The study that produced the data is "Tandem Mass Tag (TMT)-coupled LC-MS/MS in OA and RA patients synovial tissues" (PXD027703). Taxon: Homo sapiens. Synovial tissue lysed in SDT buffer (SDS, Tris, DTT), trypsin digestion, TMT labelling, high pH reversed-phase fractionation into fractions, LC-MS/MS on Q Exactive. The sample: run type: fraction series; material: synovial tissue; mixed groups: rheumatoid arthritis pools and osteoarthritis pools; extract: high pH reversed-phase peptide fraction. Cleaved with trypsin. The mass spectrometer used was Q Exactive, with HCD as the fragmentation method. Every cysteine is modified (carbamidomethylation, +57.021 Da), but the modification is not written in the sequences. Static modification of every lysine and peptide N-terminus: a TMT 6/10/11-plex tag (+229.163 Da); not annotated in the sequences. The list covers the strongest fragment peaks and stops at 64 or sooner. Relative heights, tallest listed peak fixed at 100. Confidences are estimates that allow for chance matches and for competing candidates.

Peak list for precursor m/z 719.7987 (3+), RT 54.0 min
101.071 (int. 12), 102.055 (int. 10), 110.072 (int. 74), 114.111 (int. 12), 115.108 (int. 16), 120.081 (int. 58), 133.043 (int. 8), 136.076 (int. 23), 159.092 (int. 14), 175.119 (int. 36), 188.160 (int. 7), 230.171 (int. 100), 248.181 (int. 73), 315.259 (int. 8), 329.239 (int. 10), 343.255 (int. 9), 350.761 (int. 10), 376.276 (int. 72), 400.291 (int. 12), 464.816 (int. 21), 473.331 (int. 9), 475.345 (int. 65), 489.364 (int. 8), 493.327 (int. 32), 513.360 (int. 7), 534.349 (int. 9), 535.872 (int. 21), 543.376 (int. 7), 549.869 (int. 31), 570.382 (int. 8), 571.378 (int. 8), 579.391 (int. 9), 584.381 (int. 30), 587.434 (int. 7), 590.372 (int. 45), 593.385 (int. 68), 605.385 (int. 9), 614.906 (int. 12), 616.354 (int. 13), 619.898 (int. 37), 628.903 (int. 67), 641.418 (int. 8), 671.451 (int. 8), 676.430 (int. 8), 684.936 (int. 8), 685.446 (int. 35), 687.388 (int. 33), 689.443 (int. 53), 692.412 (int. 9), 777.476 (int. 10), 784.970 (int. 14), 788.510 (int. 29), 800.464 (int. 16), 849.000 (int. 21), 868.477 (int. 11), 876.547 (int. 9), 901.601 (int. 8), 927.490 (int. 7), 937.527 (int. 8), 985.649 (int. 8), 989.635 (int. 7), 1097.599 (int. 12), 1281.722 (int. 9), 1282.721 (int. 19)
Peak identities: y1 376.276, y2 475.345, y3 590.372, y4 689.443, y5 788.510, y6 901.601, b1 587.434, b2^2 350.761, b3^2 400.291, b4^2 464.816, b5 985.649, b5^2 493.327, b6^2 549.869, b7^2 593.385, b8^2 628.903, b9^2 685.446, y13-NH3^2 777.476, b7-H2O^2 584.381, b8-H2O^2 619.898, Imm-E 102.055, tag ion 230.171
Potential peptides:
  KLVEGLSALVVDVK, probability 0.99
Modifications: only the fixed ones | Error: -0.5 ppm | Intensity explained: 52% | Bond coverage: 13 of 13 | Neutral mass: 2156.374 Da